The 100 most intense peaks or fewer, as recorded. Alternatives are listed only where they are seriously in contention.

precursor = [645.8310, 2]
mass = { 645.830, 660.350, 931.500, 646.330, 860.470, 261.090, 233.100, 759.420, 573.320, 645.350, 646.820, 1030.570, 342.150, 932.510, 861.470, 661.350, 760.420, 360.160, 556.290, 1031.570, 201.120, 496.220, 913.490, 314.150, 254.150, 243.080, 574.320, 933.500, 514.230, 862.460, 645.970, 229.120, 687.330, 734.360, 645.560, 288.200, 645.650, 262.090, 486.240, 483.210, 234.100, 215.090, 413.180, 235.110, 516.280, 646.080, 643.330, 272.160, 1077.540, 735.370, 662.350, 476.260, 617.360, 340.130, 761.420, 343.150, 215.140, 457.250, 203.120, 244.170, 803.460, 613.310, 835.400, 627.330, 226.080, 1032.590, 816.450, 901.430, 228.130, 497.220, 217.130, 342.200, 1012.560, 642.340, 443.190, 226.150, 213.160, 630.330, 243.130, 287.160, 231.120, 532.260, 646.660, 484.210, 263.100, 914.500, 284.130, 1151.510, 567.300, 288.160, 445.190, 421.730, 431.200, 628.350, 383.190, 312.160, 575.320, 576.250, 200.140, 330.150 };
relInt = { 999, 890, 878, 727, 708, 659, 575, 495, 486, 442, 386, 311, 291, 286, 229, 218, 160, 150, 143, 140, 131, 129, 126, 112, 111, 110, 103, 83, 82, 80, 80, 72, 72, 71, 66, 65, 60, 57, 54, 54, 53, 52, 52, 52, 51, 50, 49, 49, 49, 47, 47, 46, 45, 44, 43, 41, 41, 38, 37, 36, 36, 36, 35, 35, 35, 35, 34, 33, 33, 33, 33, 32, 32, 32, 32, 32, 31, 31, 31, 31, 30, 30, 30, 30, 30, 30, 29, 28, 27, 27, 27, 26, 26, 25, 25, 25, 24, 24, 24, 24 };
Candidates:
  EMVATVSPGMIR (prob. 99%)
Modifications: none
Elemental formula: C54H95N15O17S2
Precursor mass error: +0.2 ppm
Bond coverage: 8 of 11
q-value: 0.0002
Source protein: Glycerol-3-phosphate acyltransferase 1, mitochondrial (Gpam, P97564)
Location: 176-187
Organism: Rattus norvegicus
Cleavage: one end was not made by the enzyme
Marked peaks: 288.200 y2 +IR | 476.260 y4 +GM | 573.320 y5 +P | 660.350 y6 +S | 759.420 y7 +V | 860.470 y8 +T | 931.500 y9 +A | 1030.570 y10 +V | 261.090 b2 +EM | 360.160 b3 +V | 431.200 b4 +A | 556.290 y5-NH3 | 642.340 y6-H2O | 643.330 y6-NH3 | 421.730 y8-H2O++ | 913.490 y9-H2O | 457.250 y9-H2O++ | 1012.560 y10-H2O | 243.080 b2-H2O | 342.150 b3-H2O | 413.180 b4-H2O | 514.230 b5-H2O | 613.310 b6-H2O | 233.100 a2 | 645.830 precursor++ | 254.150 VAT-H2O internal | 272.160 VAT internal | 343.150 b3-H2O 13C | 574.320 y5 13C | 575.320 y5 13C2 | 646.330 precursor++ 13C | 661.350 y6 13C | 662.350 y6 13C2 | 760.420 y7 13C | 761.420 y7 13C2 | 861.470 y8 13C | 914.500 y9-H2O 13C | 932.510 y9 13C | 1031.570 y10 13C

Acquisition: The specimen is from Rattus norvegicus. Proteolysis was carried out with trypsin. The mass spectrometer used for acquisition was Q Exactive HF-X.